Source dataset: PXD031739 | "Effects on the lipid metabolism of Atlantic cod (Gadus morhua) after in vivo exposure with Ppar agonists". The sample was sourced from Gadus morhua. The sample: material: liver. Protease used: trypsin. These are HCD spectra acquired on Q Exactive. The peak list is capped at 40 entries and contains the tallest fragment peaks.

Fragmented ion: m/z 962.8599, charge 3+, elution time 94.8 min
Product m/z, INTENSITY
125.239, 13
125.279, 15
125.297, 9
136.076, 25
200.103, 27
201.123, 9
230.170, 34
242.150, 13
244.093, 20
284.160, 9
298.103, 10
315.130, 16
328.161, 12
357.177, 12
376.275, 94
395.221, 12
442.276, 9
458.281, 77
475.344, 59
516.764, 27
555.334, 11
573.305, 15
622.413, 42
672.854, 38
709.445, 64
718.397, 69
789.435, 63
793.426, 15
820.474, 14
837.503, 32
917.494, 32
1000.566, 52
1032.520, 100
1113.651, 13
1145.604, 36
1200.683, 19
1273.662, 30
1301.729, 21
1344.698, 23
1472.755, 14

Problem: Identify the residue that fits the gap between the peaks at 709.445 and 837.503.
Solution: The observed gap, 128.058, agrees with the residue mass of glutamine (Q), 128.059.

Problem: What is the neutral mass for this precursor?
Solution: 2885.558 Da, where the mass equals 3 times (m/z − 1.00728).

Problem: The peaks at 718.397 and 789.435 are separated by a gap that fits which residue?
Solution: Difference 71.038, in line with alanine (A) (residue mass 71.037).

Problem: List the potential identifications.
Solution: [+229.1629]-LDPYAQDLQAQLTSLYQSFVK[+229.1629], probability 99%

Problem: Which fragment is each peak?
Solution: 376.275 y(1); 475.344 y(2); 622.413 y(3); 709.445 y(4); 837.503 y(5); 1000.566 y(6); 1113.651 y(7); 1200.683 y(8); 1301.729 y(9); 458.281 b(2); 555.334 b(3); 718.397 b(4); 789.435 b(5); 917.494 b(6); 1032.520 b(7); 1145.604 b(8); 1273.662 b(9); 1344.698 b(10); 1472.755 b(11); 820.474 y(5)-NH3; 200.103 int. AQ; 201.123 int. SL; 242.150 int. LQ; 244.093 int. QD; 315.130 int. AQD; 328.161 int. QAQ; 357.177 int. QDL; 136.076 Imm-Y; 230.170 whole tag